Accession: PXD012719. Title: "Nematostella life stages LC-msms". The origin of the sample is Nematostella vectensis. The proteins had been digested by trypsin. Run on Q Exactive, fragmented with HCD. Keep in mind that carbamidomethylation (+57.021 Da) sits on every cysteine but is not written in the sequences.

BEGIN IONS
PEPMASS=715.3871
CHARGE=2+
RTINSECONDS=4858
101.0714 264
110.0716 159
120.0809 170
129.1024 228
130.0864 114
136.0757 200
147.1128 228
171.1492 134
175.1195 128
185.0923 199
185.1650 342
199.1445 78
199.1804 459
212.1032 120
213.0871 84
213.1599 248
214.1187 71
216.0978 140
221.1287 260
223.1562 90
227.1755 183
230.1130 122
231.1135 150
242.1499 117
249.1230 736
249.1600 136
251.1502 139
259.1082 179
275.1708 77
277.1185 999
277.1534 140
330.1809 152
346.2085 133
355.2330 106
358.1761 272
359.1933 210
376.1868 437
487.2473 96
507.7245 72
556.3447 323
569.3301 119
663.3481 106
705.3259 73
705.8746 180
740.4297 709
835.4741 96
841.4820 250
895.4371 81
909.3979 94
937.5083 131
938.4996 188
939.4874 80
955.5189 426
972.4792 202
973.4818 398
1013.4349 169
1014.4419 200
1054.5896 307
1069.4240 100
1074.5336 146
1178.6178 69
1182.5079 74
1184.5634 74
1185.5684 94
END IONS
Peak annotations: 147.11 -> y1 +K; 275.17 -> y2 +Q; 346.21 -> y3 +A; 556.34 -> y5 +PL; 740.43 -> y7 +PS; 841.48 -> y8 +T; 955.52 -> y9 +N; 1054.59 -> y10 +V; 277.12 -> b2 +EF; 376.19 -> b3 +V; 129.10 -> y1-18; 130.09 -> y1-17; 937.51 -> y9-18; 938.50 -> y9-17; 259.11 -> b2-18; 358.18 -> b3-18; 249.12 -> a2; 171.15 -> internal-VV-28; 185.09 -> internal-PS; 199.14 -> internal-VV; 214.12 -> internal-VN; 216.10 -> internal-NT; 101.07 -> imm. Q; 120.08 -> imm. F
Leading candidate: EFVVNTPSPLAQK
Confidence: very strong, 99%
Modified residues: none; Chemical formula: C65H104N16O20; Theoretical neutral mass: 1428.7613 Da; Precursor mass error: -1.1 ppm; Explained intensity: 53%; Backbone bonds with an ion: 9 of 12; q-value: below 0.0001; Protein match: acyl-CoA oxidase (NEMVEDRAFT_v1g60573, A7SKL5); Observed mass: 1428.760 Da; Stretches of unproven order: E1-F2, P7-S8, P9-L10